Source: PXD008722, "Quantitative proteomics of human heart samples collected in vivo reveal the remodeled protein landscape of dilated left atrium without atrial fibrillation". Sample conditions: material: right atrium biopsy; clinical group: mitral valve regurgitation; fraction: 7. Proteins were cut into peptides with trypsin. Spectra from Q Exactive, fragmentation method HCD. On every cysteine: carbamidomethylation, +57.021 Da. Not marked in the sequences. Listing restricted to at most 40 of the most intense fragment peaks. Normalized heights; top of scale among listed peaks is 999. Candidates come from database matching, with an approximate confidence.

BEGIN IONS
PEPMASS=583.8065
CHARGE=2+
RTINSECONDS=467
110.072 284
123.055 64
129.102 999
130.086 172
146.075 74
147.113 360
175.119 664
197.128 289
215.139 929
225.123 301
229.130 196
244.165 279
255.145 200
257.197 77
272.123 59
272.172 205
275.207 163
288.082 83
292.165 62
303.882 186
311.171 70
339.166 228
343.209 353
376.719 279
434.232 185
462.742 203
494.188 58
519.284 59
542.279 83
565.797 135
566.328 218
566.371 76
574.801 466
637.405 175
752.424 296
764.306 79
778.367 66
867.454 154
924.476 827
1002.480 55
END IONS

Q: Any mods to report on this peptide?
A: Yes. What should be reported: deamidation on N4.

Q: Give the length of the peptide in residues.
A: 10 residues long.

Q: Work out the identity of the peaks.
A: 147.113 is y1 +K | 275.207 is y2 +K | 566.371 is y4 +YK | 637.405 is y5 +A | 752.424 is y6 +D | 376.719 is y6 2+ | 867.454 is y7 +N[Deamidated] | 434.232 is y7 2+ | 924.476 is y8 +G | 462.742 is y8 2+ | 519.284 is y9 2+ +L | 764.306 is b7 | 129.102 is y1-H2O | 130.086 is y1-NH3 | 257.197 is y2-H2O | 225.123 is b2-H2O | 1002.480 is b9-H2O | 215.139 is a2 | 574.801 is p-H2O 2+ | 288.082 is int. GN[Deamidated]D | 292.165 is int. YK

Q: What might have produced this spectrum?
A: ELGN[Deamidated]DAYKKK (prob. 0.99)

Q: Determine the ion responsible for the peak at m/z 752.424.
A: The peak at m/z 752.424 belongs to y6, i.e. the last 6 residues (DAYKKK), charge 1+.

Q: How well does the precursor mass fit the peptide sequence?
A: Using the theoretical m/z of 583.8062, one obtains an error of +0.5 ppm.